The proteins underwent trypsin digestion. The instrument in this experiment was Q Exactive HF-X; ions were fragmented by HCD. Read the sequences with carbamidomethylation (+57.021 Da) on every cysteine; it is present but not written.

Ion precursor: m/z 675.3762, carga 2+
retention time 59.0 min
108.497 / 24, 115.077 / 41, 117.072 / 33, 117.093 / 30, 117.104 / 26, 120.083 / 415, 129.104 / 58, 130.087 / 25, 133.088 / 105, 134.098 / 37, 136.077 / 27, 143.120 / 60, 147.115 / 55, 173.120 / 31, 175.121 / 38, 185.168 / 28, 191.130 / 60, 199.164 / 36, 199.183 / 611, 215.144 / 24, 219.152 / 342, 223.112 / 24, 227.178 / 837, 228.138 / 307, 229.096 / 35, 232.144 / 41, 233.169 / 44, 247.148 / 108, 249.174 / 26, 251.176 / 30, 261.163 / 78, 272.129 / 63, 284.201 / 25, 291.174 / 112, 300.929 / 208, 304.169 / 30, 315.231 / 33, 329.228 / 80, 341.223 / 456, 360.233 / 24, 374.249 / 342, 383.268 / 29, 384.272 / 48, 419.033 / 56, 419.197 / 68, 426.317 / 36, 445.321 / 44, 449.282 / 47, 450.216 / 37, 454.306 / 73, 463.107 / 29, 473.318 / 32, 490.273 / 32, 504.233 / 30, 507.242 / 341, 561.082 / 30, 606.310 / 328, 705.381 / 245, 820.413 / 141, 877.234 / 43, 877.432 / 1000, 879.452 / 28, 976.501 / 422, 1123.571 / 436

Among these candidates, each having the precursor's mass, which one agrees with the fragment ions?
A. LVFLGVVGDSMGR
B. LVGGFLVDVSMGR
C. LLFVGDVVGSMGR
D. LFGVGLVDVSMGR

Answer C: LLFVGDVVGSMGR. Matched b and y fragment ions: 7 for A, 3 for B, 13 for C and 4 for D.

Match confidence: 99%
Fragment matches: y1 at 175.12; y2 at 232.14; y4 at 450.22; y5 at 507.24; y6 at 606.31; y7 at 705.38; y8 at 820.41; y9 at 877.43; y10 at 976.50; y11 at 1123.57; b2 at 227.18; b3 at 374.25; b4 at 473.32; a2 at 199.18; a4 at 445.32; internal-FV-CO at 219.15; internal-LF-CO at 233.17; internal-FV at 247.15; internal-LF at 261.16; internal-VGD at 272.13; internal-FVG at 304.17; internal-LFV at 360.23; internal-FVGD at 419.20; imm F at 120.08